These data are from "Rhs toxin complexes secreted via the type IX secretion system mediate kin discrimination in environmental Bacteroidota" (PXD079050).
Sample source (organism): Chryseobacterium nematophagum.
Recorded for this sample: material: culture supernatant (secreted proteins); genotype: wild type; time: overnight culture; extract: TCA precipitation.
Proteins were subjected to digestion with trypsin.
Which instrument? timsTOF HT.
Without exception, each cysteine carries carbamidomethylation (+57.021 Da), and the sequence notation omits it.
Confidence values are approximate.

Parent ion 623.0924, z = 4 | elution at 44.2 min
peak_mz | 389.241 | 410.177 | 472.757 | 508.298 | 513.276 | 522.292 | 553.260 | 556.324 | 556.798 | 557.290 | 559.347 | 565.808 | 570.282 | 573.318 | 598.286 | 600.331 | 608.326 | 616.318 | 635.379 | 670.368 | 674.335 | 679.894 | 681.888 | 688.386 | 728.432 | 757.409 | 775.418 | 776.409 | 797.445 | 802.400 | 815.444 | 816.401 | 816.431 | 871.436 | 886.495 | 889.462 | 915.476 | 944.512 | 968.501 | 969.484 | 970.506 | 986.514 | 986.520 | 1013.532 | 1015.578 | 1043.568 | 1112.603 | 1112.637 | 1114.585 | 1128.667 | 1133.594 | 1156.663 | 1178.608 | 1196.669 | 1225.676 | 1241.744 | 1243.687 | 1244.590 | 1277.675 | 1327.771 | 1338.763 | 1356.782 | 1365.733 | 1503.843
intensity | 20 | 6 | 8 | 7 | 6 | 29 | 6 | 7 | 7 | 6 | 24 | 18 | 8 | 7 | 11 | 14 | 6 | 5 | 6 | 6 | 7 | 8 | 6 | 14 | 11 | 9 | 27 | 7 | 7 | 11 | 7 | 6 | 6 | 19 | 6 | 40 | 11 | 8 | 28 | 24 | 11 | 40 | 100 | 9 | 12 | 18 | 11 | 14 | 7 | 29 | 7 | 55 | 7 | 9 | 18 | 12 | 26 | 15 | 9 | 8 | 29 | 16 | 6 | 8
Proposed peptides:
#1 KLAASEKSEVIISFPNSEGILEK - 99%
Modified residues: none
Chemical formula: C111H185N27O37
Calculated monoisotopic mass: 2488.3425 Da
Intensity explained: 56%
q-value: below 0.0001
Neutral mass: 2488.340 Da
Residues the ladder does not order: K1-E6, S8-E9, G19-I20, L21-K23
Fragment assignments: y3 at 389.241; y5 at 559.347; y6 at 688.386; y7 at 775.418; y8 at 889.462; y9 at 986.514; y10 at 1133.594; b6 at 600.331; b7 at 728.432; b9 at 944.512; b9++ at 472.757; b10 at 1043.568; b10++ at 522.292; b11 at 1156.663; b12++ at 635.379; b13 at 1356.782; b14 at 1503.843; y6-H2O at 670.368; y7-H2O at 757.409; y8-H2O at 871.436; y9-H2O at 968.501; y9-NH3 at 969.484; b8-H2O at 797.445; b10-H2O++ at 513.276; b13-H2O at 1338.763; a10 at 1015.578; a11 at 1128.667; PNSEGI internal at 598.286